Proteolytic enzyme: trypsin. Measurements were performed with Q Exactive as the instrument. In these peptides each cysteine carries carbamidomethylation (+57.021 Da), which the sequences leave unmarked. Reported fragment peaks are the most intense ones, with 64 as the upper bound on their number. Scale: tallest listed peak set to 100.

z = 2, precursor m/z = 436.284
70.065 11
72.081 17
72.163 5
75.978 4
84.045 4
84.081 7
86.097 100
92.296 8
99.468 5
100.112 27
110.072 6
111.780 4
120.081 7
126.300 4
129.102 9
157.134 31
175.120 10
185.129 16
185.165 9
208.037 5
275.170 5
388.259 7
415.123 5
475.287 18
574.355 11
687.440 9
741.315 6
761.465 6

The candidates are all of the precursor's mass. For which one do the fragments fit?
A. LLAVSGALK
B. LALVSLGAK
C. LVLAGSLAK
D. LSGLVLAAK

Answer: B
Matches (b and y ions) = 3 for A, 6 for B, 1 for C and 0 for D.

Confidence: 95%
Fragment annotation: 72.081 -> imm(V), 84.081 -> imm(K-NH3), 86.097 -> imm(L/I), 129.102 -> y1-H2O, 157.134 -> a2, 185.129 -> b2, 275.170 -> y3, 388.259 -> y4, 475.287 -> y5, 574.355 -> y6, 687.440 -> y7